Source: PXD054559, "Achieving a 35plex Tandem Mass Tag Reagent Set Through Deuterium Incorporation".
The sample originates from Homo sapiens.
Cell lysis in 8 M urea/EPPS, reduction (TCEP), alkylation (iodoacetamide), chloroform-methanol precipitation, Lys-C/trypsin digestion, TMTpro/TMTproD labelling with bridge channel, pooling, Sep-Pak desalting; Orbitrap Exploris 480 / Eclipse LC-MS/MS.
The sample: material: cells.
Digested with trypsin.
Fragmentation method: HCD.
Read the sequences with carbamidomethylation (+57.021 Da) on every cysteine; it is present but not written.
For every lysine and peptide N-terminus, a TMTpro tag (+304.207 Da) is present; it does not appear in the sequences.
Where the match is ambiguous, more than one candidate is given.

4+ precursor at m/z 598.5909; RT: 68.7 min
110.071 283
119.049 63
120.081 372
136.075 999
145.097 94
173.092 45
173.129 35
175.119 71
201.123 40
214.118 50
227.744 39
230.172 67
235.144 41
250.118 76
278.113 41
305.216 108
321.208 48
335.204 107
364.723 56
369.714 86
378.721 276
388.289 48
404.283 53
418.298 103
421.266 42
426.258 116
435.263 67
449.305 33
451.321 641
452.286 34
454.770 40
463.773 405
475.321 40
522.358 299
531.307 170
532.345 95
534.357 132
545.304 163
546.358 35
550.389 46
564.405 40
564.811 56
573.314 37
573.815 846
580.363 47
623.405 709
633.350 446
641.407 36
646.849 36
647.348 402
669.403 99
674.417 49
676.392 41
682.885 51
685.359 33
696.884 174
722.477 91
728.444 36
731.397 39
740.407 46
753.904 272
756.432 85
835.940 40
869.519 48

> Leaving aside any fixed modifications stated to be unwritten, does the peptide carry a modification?
None to report.

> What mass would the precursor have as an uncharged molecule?
Subtract 1.00728 from the m/z and multiply the result by 4: 2390.334 Da.

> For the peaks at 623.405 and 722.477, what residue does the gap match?
That is a gap of 99.072, so it matches valine (V) (residue mass 99.068).

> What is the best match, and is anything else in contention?
1. VAGHSLGYGFVNYVTAK - 99%

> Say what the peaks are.
Imm-H 110.071, Imm-F 120.081, Imm-Y 136.075, internal TA-CO 145.097, internal TA 173.092, internal SL-CO 173.129, internal SL 201.123, internal VN 214.118, internal NY-CO 250.118, internal NY 278.113, intact tag 305.216, b4++ 335.204, b5-H2O++ 369.714, b5++ 378.721, b1 404.283, b6-H2O++ 426.258, b6++ 435.263, y1 451.321, b7-H2O++ 454.770, b7++ 463.773, b2 475.321, y2 522.358, b3 532.345, b8++ 545.304, b9-H2O++ 564.811, b9++ 573.815, y3 623.405, a4 641.407, b10++ 647.348, b4 669.403, b11++ 696.884, y4 722.477, b12++ 753.904, b5 756.432, b6 869.519

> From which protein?
ELAV-like protein 1 (ELAVL1, Q15717), residues 56 to 72.

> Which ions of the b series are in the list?
b1, b2, b3, b4, b5, b6, b7, b8, b9, b10, b11 and b12.

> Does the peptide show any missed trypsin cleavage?
No.

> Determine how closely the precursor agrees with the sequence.
Against the calculated m/z of 598.5884, the error is +4.2 ppm.